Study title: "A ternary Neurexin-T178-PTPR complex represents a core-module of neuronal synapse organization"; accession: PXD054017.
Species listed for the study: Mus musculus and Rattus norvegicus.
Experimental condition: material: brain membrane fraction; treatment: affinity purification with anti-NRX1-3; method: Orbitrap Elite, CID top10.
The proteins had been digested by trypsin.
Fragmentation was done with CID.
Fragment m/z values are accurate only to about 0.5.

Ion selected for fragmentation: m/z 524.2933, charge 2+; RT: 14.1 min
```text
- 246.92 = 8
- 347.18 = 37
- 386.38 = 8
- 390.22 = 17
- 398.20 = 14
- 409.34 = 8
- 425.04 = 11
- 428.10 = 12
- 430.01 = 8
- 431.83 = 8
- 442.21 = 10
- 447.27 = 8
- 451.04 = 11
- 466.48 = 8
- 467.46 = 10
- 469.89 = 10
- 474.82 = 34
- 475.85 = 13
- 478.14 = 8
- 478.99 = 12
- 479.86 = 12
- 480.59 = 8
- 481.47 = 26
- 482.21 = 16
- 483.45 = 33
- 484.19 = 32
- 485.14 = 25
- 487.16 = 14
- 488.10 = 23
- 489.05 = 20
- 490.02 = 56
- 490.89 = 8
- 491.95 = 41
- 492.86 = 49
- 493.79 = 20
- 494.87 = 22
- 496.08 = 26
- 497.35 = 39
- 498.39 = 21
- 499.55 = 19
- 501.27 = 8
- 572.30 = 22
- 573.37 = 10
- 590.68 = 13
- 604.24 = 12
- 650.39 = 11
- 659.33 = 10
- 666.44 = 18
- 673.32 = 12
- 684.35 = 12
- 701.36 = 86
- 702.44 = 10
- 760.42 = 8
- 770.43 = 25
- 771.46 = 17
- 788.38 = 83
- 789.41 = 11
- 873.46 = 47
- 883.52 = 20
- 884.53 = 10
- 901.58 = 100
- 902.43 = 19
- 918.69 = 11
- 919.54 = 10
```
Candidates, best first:
* RIQSSESLK: almost certain, 99%
PTMs: none; Bond coverage: 5 of 8; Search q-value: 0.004
Peak assignments: 347.18 [y_3+]; 398.20 [b_3+]; 572.30 [b_5+]; 573.37 [b_5+ iso1]; 650.39 [y_6+]; 684.35 [b_6-NH3+]; 701.36 [b_6+]; 702.44 [b_6+ iso1]; 770.43 [b_7-H2O+]; 788.38 [b_7+]; 789.41 [b_7+ iso1]; 883.52 [b_8-H2O+]; 884.53 [b_8-H2O+ iso1]; 901.58 [b_8+]; 902.43 [b_8+ iso1]